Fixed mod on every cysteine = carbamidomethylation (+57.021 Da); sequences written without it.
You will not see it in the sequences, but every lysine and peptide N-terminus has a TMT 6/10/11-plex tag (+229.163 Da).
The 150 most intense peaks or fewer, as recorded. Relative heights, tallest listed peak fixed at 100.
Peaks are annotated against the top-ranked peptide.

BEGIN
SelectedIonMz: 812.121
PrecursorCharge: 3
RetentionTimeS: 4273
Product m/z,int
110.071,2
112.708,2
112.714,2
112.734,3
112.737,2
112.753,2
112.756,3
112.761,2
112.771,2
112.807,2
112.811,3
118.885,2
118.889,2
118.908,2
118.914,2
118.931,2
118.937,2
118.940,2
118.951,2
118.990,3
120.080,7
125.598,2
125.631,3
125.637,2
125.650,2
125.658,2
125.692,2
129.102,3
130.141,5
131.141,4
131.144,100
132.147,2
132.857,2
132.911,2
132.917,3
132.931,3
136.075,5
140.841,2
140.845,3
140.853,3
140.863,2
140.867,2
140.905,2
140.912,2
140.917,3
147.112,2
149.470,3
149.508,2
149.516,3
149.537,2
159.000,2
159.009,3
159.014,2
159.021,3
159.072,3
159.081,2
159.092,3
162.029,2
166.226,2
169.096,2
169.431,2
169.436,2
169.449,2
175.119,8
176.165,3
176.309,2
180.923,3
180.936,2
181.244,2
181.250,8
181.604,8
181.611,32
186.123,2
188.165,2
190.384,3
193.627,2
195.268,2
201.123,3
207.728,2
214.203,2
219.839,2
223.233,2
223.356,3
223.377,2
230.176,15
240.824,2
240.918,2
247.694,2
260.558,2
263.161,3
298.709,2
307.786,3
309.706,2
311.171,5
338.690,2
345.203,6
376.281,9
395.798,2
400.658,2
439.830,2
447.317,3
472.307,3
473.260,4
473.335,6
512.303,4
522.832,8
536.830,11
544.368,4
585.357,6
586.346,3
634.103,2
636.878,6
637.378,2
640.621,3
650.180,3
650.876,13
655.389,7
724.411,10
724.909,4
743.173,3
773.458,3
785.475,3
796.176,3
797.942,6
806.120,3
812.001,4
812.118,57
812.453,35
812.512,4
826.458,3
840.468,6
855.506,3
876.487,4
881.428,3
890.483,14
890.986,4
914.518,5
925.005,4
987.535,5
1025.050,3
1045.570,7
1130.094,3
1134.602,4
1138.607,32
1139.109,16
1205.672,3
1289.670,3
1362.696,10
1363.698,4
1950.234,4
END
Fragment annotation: 131.144 = reporter | 812.118 = precursor^3 | 812.453 = precursor^3+i | 890.483 = b_11^2 | 650.876 = b_7^2 | 536.830 = b_5^2 | 1362.696 = y_12 | 724.411 = b_8^2 | 175.119 = y_1 | 655.389 = y_6 | 1045.570 = b_14^2 | 120.080 = imm F | 840.468 = y_8 | 585.357 = b_6^2 | 797.942 = b_9^2 | 345.203 = b_1 | 130.141 = reporter | 987.535 = y_9 | 890.986 = b_11^2+i | 473.260 = b_2 | 1134.602 = y_10 | 724.909 = b_8^2+i | 131.141 = reporter | 1363.698 = y_12+i | 925.005 = y_14^2 | 586.346 = b_3 | 806.120 = precursor-H2O^3 | 472.307 = b_4^2 | 826.458 = b_10^2 | 132.147 = reporter+i
Assignment: DQLKEPMFFGQPVNVAR (99%)
Modified residues: only the fixed ones | Formula: C105[13C]8H178N26[15N]2O29S | Monoisotopic mass: 2433.3244 Da | Intensity explained: 46% | Cleavages seen: 13 of 16 | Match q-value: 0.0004 | Taxon: Escherichia coli | Precursor neutral mass: 2433.341 Da | Residues whose order the peaks leave open: P12-N14, V15-A16

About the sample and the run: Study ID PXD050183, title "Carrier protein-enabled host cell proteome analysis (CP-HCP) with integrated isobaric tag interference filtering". Sample organism: Escherichia coli. Enzyme used for proteolysis: trypsin. Peptides were fragmented with HCD and the spectra were recorded on Orbitrap Fusion.